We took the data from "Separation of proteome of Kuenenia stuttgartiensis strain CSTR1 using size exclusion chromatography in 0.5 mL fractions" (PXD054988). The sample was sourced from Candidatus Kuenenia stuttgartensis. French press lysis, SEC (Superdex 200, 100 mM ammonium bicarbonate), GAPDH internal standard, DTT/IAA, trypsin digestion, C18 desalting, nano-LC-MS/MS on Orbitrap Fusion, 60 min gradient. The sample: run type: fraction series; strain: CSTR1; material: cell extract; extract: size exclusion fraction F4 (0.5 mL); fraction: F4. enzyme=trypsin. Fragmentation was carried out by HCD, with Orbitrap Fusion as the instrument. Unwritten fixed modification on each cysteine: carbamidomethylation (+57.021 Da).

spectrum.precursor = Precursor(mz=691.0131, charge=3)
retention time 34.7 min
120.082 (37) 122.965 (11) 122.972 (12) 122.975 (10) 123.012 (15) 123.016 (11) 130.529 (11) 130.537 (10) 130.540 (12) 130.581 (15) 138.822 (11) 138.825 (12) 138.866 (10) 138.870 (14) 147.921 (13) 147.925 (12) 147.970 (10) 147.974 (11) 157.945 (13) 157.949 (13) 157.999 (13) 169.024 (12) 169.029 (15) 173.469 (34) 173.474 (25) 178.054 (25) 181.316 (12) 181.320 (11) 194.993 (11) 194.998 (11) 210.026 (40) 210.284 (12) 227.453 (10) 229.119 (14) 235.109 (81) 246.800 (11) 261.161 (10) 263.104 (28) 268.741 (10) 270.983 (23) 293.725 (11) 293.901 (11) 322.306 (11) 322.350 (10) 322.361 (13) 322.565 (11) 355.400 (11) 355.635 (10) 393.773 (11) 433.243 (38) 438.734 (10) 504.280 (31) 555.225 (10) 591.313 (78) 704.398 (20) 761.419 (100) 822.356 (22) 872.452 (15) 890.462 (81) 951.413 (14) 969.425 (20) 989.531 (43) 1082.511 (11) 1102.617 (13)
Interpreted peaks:
imm(F) 120.082
VE internal 229.119
a2 235.109
LF internal 261.161
b2 263.104
y5 433.243
y6 504.280
y7 591.313
y8 704.398
y9 761.419
b7 822.356
y10-H2O 872.452
y10 890.462
b8-H2O 951.413
b8 969.425
y11 989.531
b9 1082.511
y12 1102.617
First choice: DFETSELFLVEGISAGGTAK (secure)
Monoisotopic mass: 2070.0157 Da
Matched intensity: 51%
Neutral mass: 2070.017 Da
Order not fixed by the main ion series: D1-F2, E3-L7, G16-K20